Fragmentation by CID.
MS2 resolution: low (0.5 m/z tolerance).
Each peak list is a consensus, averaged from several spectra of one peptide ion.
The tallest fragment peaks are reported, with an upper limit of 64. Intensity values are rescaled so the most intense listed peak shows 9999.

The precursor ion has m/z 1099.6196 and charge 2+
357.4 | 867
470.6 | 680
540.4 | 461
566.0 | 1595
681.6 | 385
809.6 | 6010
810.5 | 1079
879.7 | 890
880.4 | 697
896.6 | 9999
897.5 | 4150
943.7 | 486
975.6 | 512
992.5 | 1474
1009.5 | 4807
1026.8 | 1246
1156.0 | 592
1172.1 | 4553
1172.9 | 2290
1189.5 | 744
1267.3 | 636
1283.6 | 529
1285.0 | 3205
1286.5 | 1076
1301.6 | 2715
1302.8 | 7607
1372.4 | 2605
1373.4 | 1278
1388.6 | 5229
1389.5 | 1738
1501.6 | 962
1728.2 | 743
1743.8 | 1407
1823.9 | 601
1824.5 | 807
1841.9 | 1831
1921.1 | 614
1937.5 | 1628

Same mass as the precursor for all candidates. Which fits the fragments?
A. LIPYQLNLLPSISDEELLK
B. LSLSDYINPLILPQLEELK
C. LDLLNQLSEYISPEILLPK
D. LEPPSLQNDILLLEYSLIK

C
The counts of b and y ions that match are 1 for A, 0 for B, 14 for C and 1 for D.

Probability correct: 0.99
Marked peaks: 357.4 (y3), 470.6 (y4), 809.6 (y7), 879.7 (b8-H2O or y8-NH3), 880.4 (b8-NH3), 896.6 (y8), 992.5 (y9-NH3), 1009.5 (y9), 1189.5 (b10), 1283.6 (y11-H2O), 1301.6 (y11), 1302.8 (b11), 1388.6 (y12), 1389.5 (y12+i), 1501.6 (y13), 1743.8 (y15), 1823.9 (b16-H2O), 1841.9 (b16)